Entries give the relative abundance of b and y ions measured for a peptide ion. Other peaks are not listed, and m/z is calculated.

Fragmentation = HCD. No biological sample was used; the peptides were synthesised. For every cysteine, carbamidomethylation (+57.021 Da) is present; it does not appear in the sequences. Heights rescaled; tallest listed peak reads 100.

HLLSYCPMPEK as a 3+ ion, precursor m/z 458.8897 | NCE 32
m/z: 147.113 Int.: 17 = y1 / m/z: 187.108 Int.: 2 = y3++ / m/z: 251.150 Int.: 32 = b2
m/z: 276.155 Int.: 9 = y2 / m/z: 301.154 Int.: 9 = y5++ / m/z: 364.234 Int.: 14 = b3
m/z: 373.208 Int.: 100 = y3 / m/z: 381.170 Int.: 2 = y6++ / m/z: 387.684 Int.: 1 = b6++
m/z: 451.266 Int.: 34 = b4 / m/z: 504.249 Int.: 18 = y4 / m/z: 601.301 Int.: 50 = y5
m/z: 614.330 Int.: 19 = b5 / m/z: 761.332 Int.: 4 = y6 / m/z: 774.360 Int.: 6 = b6

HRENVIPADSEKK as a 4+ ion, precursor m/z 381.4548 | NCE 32
m/z: 147.113 Int.: 10 = y1 / m/z: 147.587 Int.: 1 = b2++ / m/z: 212.109 Int.: 2 = b3++
m/z: 246.145 Int.: 13 = y4++ / m/z: 269.130 Int.: 34 = b4++ / m/z: 275.208 Int.: 21 = y2
m/z: 294.167 Int.: 2 = b2 / m/z: 303.658 Int.: 1 = y5++ / m/z: 318.664 Int.: 100 = b5++
m/z: 375.206 Int.: 58 = b6++ / m/z: 387.703 Int.: 8 = y7++ / m/z: 404.250 Int.: 5 = y3
m/z: 423.210 Int.: 1 = b3 / m/z: 423.733 Int.: 6 = b7++ / m/z: 459.251 Int.: 2 = b8++
m/z: 491.282 Int.: 21 = y4 / m/z: 537.253 Int.: 26 = b4 / m/z: 606.309 Int.: 19 = y5
m/z: 636.321 Int.: 78 = b5 / m/z: 677.346 Int.: 12 = y6 / m/z: 749.405 Int.: 21 = b6
m/z: 774.399 Int.: 5 = y7

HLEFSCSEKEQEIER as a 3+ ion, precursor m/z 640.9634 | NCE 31
m/z: 175.119 Int.: 32 = y1 / m/z: 251.150 Int.: 100 = b2 / m/z: 304.162 Int.: 13 = y2
m/z: 307.650 Int.: 3 = b5++ / m/z: 380.193 Int.: 15 = b3 / m/z: 417.246 Int.: 19 = y3
m/z: 466.246 Int.: 23 = y7++ / m/z: 527.261 Int.: 12 = b4 / m/z: 530.767 Int.: 3 = y8++
m/z: 546.288 Int.: 20 = y4 / m/z: 574.283 Int.: 6 = y9++ / m/z: 614.293 Int.: 9 = b5
m/z: 624.272 Int.: 13 = b10++ / m/z: 654.298 Int.: 13 = y10++ / m/z: 674.347 Int.: 42 = y5
m/z: 688.301 Int.: 3 = b11++ / m/z: 697.814 Int.: 24 = y11++ / m/z: 752.822 Int.: 4 = b12++
m/z: 771.349 Int.: 34 = y12++ / m/z: 774.324 Int.: 7 = b6 / m/z: 803.389 Int.: 57 = y6
m/z: 809.364 Int.: 2 = b13++ / m/z: 835.870 Int.: 83 = y13++ / m/z: 861.356 Int.: 7 = b7
m/z: 892.412 Int.: 49 = y14++ / m/z: 931.484 Int.: 20 = y7 / m/z: 990.399 Int.: 15 = b8
m/z: 1060.527 Int.: 7 = y8 / m/z: 1118.494 Int.: 1 = b9 / m/z: 1147.559 Int.: 10 = y9
m/z: 1307.590 Int.: 4 = y10 / m/z: 1394.622 Int.: 4 = y11